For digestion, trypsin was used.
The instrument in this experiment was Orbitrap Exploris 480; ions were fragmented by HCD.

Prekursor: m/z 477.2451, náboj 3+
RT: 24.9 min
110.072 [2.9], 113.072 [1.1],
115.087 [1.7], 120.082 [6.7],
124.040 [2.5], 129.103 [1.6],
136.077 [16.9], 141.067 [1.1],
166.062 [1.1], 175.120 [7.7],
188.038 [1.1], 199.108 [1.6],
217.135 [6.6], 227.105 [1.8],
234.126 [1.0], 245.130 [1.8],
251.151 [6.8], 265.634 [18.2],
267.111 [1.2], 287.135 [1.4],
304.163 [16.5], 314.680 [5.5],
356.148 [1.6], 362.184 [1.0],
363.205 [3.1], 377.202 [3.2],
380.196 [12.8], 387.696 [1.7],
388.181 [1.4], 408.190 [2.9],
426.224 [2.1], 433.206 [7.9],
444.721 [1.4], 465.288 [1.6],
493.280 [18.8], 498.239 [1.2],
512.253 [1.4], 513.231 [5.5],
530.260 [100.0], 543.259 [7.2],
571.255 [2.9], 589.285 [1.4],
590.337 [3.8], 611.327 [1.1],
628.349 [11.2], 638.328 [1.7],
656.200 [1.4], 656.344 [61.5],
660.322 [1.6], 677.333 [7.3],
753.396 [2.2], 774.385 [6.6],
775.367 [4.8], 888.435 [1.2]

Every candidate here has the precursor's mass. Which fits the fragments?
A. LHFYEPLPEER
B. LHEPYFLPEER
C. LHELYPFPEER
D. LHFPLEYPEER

LHELYPFPEER, listed as C. The b and y ions that match come to 6 for A, 7 for B, 14 for C and 6 for D.

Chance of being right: 99%
Explained peaks:
110.072  Imm-H
120.082  Imm-F
136.077  Imm-Y
175.120  y1
199.108  int PE-CO
217.135  int PF-CO
227.105  int PE
245.130  int PF
251.151  b2
265.634  y4++
267.111  int HE
287.135  y2-NH3
304.163  y2
356.148  int PEE
362.184  b3-H2O
377.202  b6++
380.196  b3
387.696  y6++
433.206  y3
465.288  a4
493.280  b4
512.253  y4-H2O
513.231  y4-NH3
530.260  y4
543.259  int HELY
628.349  a5
638.328  b5-H2O
656.344  b5
677.333  y5
753.396  b6
774.385  y6
Probable second peptide in the scan: GM[Oxidation]ADKLSGELLDAYHNR/4 at m/z 477.24, with y3 426.224, y4 589.285, y5 660.322, y7 888.435